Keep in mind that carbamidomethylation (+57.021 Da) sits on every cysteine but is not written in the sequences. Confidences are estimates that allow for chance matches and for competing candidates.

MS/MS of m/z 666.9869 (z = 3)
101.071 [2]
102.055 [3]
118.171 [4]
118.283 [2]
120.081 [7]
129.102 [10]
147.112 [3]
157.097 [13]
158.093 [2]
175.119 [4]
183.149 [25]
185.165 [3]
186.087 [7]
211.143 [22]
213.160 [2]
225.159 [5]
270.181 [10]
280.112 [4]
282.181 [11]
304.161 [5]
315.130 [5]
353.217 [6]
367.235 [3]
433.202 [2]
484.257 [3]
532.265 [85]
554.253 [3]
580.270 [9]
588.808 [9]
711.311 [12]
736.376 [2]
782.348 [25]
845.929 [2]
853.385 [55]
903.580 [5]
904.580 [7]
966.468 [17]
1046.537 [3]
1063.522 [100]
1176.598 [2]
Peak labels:
101.071  imm(Q)
102.055  imm(E)
120.081  imm(F)
129.102  y1-H2O
147.112  y1
433.202  b4
853.385  y7
966.468  y8
Suggested sequence: FVEGELTQEIFDQVCGK 90%
Formula: C88H135N21O30S | Calculated monoisotopic mass: 1997.9404 Da | Error: -0.8 ppm | Explained intensity: 20% | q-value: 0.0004 | Protein match: Trigger factor (tig, A0A414ZV32) | Order not fixed by the main ion series: F1-G4, E5-E9, F11-G16
Probably co-isolated: GVIPLAAMFEER [z=2] - b2 157.097, y1 175.119, b3 270.181, y2 304.161, b4 367.235, y4 580.270, y5 711.311, y6 782.348, y9 1063.522

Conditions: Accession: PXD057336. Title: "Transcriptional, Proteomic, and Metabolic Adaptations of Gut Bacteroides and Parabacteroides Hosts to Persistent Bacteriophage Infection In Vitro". The protease used was trypsin. Instrument and fragmentation method: Orbitrap Exploris 480, HCD.